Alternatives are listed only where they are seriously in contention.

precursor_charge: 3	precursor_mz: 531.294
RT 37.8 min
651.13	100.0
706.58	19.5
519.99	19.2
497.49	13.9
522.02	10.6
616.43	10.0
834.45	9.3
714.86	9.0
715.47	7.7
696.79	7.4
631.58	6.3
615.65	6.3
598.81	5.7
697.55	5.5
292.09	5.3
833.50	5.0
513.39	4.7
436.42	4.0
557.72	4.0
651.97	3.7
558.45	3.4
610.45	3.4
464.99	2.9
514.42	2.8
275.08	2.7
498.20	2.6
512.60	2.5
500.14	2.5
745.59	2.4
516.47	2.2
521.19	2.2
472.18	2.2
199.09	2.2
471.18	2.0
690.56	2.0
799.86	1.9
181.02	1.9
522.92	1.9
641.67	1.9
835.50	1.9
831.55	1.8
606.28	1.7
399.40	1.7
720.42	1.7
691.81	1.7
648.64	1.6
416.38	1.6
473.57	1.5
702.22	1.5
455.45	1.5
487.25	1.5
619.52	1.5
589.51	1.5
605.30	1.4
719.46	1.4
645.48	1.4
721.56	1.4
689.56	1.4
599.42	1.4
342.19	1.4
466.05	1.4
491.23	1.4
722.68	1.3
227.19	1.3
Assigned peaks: 616.43 y5 | 522.02 y9^2 | 557.72 y10^2 | 651.13 y12^2 | 292.09 b2
Top hit: YQADAIVSQEIVKK
Certainty: confident
Could also be: n/a
PTMs: none
Calculated mass: 1590.8617 Da
Explained intensity: 38%
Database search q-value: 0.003
Neutral mass: 1590.860 Da
Residues whose order the peaks leave open: Y1-Q2, A3-D4, I6-Q9, E10-K14

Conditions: Conditions of this sample: run type: fraction series; organism: Methanosaeta and Candidatus Velamenicoccus archaeovorus (enrichment culture); material: cells; medium: methanogenic medium with limonene as carbon source; extract: 10 000 S pellet (10kS cells); fraction: gel slice 10. Cleavage enzyme: trypsin. The measurements used LTQ Orbitrap Velos as the mass spectrometer and CID for fragmentation. Expect fragment mass errors of up to 0.5 m/z.